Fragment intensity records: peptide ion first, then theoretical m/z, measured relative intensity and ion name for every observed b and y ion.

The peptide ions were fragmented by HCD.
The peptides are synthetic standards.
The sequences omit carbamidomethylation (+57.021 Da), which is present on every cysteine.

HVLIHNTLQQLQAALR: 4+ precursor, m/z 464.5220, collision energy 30
175.119 0.17 y_1
180.124 0.01 y_3 2+
215.642 0.01 y_4 2+
237.135 0.18 b_2
272.489 0.01 b_7 3+
279.672 0.01 y_5 2+
288.203 0.08 y_2
300.684 0.04 b_5 2+
310.184 0.01 b_8 3+
336.214 0.01 y_6 2+
350.219 0.04 b_3
352.870 0.04 b_9 3+
357.706 0.11 b_6 2+
359.240 0.22 y_3
395.556 0.02 b_10 3+
408.230 0.63 b_7 2+
430.277 0.89 y_4
463.303 0.06 b_4
464.772 0.42 b_8 2+
523.295 0.02 b_14 3+
528.801 0.87 b_9 2+
540.318 0.08 y_14 3+
558.336 1.00 y_5
592.830 0.49 b_10 2+
600.362 0.06 b_5
649.372 0.03 b_11 2+
671.420 0.15 y_6
714.405 0.02 b_6
799.478 0.02 y_7
815.452 0.04 b_7
928.536 0.08 b_8
1056.595 0.06 b_9

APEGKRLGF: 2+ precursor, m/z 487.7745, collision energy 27
166.086 0.03 y_1
169.097 0.10 b_2
223.108 0.01 y_2
298.140 0.05 b_3
336.192 0.01 y_3
339.208 0.02 y_6 2+
355.161 0.01 b_4
376.724 0.02 b_7 2+
403.730 0.07 y_7 2+
405.235 0.04 b_8 2+
452.256 1.00 y_8 2+
483.256 0.01 b_5
492.293 0.04 y_4
620.388 0.02 y_5
639.357 0.01 b_6
677.409 0.23 y_6
806.452 0.26 y_7
903.505 0.04 y_8

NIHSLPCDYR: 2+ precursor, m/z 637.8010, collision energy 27
175.119 0.13 y_1
228.134 0.02 b_2
338.182 0.41 y_2
365.193 0.24 b_3
452.225 0.15 b_4
524.237 1.00 y_8 2+
565.309 0.11 b_5
580.779 0.08 y_9 2+
710.293 0.57 y_5
823.377 0.19 y_6
910.409 0.64 y_7
937.420 0.11 b_8
1047.468 0.30 y_8
1100.483 0.03 b_9

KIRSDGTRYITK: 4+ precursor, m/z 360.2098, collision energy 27
147.113 0.15 y_1
248.160 0.09 y_2
300.677 0.01 b_5 2+
305.510 0.01 b_8 3+
359.865 0.04 b_9 3+
361.245 0.02 y_3
379.711 0.02 b_7 2+
391.232 0.01 y_6 2+
397.560 0.01 b_10 3+
399.551 0.10 y_10 3+
419.743 0.16 y_7 2+
431.242 0.10 b_11 3+
437.246 1.00 y_11 3+
457.762 0.03 b_8 2+
477.256 0.02 y_8 2+
520.772 0.02 y_9 2+
524.308 0.02 y_4
539.294 0.04 b_9 2+
595.836 0.04 b_10 2+

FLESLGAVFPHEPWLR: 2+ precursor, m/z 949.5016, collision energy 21
175.119 0.11 y_1
261.160 0.07 b_2
288.203 0.02 y_2
390.202 0.07 b_3
477.234 0.07 b_4
571.335 0.51 y_4
590.318 0.11 b_5
647.340 0.05 b_6
654.846 0.07 y_11 2+
700.378 0.15 y_5
711.388 0.05 y_12 2+
718.377 0.15 b_7
754.904 0.17 y_13 2+
817.445 0.31 b_8
819.425 0.17 y_14 2+
837.437 0.05 y_6
875.967 0.02 y_15 2+
934.489 1.00 y_7
964.514 0.23 b_9
1081.558 0.67 y_8
1180.626 0.20 y_9
1198.625 0.05 b_11
1251.663 0.09 y_10
1308.685 0.33 y_11
1327.668 0.21 b_12
1421.769 0.03 y_12
1508.801 0.02 y_13
1723.884 0.03 b_15

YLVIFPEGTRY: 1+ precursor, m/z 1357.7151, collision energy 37
277.155 1.00 b_2
338.182 0.04 y_2
376.223 0.55 b_3
439.230 0.02 y_3
489.307 0.05 b_4
496.251 0.28 y_4
625.294 0.02 y_5
722.347 0.13 y_6
869.415 0.07 y_7
982.499 0.02 y_8
1081.568 0.02 y_9
1176.641 0.03 b_10
1194.652 0.60 y_10

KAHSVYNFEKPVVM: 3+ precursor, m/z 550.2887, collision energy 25
150.058 0.79 y_1
200.139 0.01 b_2
249.127 0.17 y_2
262.153 0.02 b_5 2+
337.198 0.05 b_3
343.685 0.10 b_6 2+
400.706 0.17 b_7 2+
424.230 0.02 b_4
425.231 0.03 y_7 2+
445.248 0.05 y_4
474.240 0.13 b_8 2+
482.252 0.01 y_8 2+
523.299 0.12 b_5
538.762 0.07 b_9 2+
573.343 0.07 y_5
602.809 0.04 b_10 2+
651.336 0.03 b_11 2+
686.362 0.12 b_6
700.870 0.62 b_12 2+
702.385 0.16 y_6
725.363 0.01 y_12 2+
750.404 1.00 b_13 2+
800.405 0.09 b_7
849.454 0.10 y_7
947.473 0.03 b_8
963.497 0.05 y_8
1076.516 0.08 b_9
1126.560 0.02 y_9
1204.611 0.02 b_10

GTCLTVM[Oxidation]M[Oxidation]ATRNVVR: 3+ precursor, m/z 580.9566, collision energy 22
159.076 0.13 b_2
175.119 0.05 y_1
319.107 0.19 b_3
372.727 0.02 y_6 2+
408.246 0.02 y_7 2+
432.191 0.08 b_4
481.764 0.03 y_8 2+
533.239 0.04 b_5
555.281 0.20 y_9 2+
604.816 0.34 y_10 2+
655.339 1.00 y_11 2+
711.881 0.59 y_12 2+
783.875 0.04 b_14 2+
791.897 0.44 y_13 2+

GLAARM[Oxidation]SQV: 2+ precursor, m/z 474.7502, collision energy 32
118.086 0.19 y_1
171.113 0.95 b_2
242.150 0.30 b_3
246.145 0.03 y_2
313.187 0.02 b_4
352.181 0.03 b_7 2+
389.697 0.02 y_7 2+
416.211 0.01 b_8 2+
469.288 0.10 b_5
616.324 0.12 b_6
636.313 0.14 y_5
703.356 0.23 b_7
707.350 0.41 y_6
778.388 1.00 y_7
831.414 0.21 b_8

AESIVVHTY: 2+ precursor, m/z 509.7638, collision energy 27
182.081 0.04 y_1
201.087 1.00 b_2
283.129 0.07 y_2
288.119 0.27 b_3
309.666 0.03 y_5 2+
366.208 0.02 y_6 2+
368.703 0.01 b_7 2+
401.203 0.06 b_4
409.724 0.03 y_7 2+
419.227 0.01 b_8 2+
420.188 0.48 y_3
474.245 0.01 y_8 2+
500.271 0.03 b_5
519.256 0.34 y_4
599.340 0.01 b_6
618.325 0.73 y_5
731.409 0.19 y_6
736.399 0.01 b_7
818.441 0.97 y_7
837.446 0.01 b_8
947.483 0.03 y_8

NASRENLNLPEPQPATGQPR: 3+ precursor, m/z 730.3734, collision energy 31
175.119 0.01 y_1
186.087 0.03 b_2
272.172 0.04 y_2
273.119 0.01 b_3
336.657 0.01 b_6 2+
363.698 0.11 y_7 2+
393.199 0.03 b_7 2+
400.230 0.01 y_3
429.220 0.01 b_4
450.220 0.08 b_8 2+
457.252 0.05 y_4
476.254 0.23 y_9 2+
506.762 0.08 b_9 2+
555.289 0.01 b_10 2+
558.299 0.08 y_5
589.302 0.06 y_11 2+
619.810 0.01 b_11 2+
629.337 0.07 y_6
645.844 0.02 y_12 2+
672.306 0.05 b_6
726.389 1.00 y_7
732.365 0.01 b_13 2+
785.390 0.10 b_7
854.448 0.05 y_8
899.433 0.30 b_8
951.501 0.48 y_9
1002.516 0.01 y_18 2+
1012.517 0.35 b_9
1080.543 0.04 y_10
1177.596 0.24 y_11
1238.612 0.27 b_11
1463.724 0.03 b_13

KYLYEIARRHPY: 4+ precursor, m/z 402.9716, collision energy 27
182.081 0.84 y_1
279.134 0.24 y_2
292.166 0.07 b_2
304.844 0.04 y_7 3+
400.220 0.40 y_6 2+
405.250 0.30 b_3
444.251 0.06 b_10 3+
456.762 0.91 y_7 2+
476.602 0.29 b_11 3+
494.261 0.04 y_11 3+
519.293 0.09 b_8 2+
521.283 1.00 y_8 2+
568.313 0.14 b_4
597.343 0.07 b_9 2+
602.815 0.44 y_9 2+
659.357 0.10 y_10 2+
697.356 0.03 b_5

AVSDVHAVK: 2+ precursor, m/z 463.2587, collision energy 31
147.113 0.09 y_1
171.113 0.36 b_2
227.642 0.01 y_4 2+
246.181 0.04 y_2
258.145 0.02 b_3
277.176 0.02 y_5 2+
317.218 0.10 y_3
334.690 0.02 y_6 2+
373.172 0.03 b_4
378.206 0.14 y_7 2+
427.740 0.06 y_8 2+
454.277 0.16 y_4
472.240 0.01 b_5
553.346 0.23 y_5
609.299 0.32 b_6
668.373 0.11 y_6
680.336 0.03 b_7
755.405 1.00 y_7
779.405 0.01 b_8
854.473 0.03 y_8

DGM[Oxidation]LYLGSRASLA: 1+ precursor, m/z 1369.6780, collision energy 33
320.091 0.24 b_3
433.175 0.17 b_4
517.309 0.31 y_5
596.238 0.26 b_5
604.341 0.14 y_6
661.363 0.18 y_7
709.323 0.14 b_6
774.447 0.14 y_8
937.510 0.14 y_9
1009.477 0.09 b_9
1050.594 0.25 y_10
1254.651 1.00 y_12
1280.630 0.10 b_12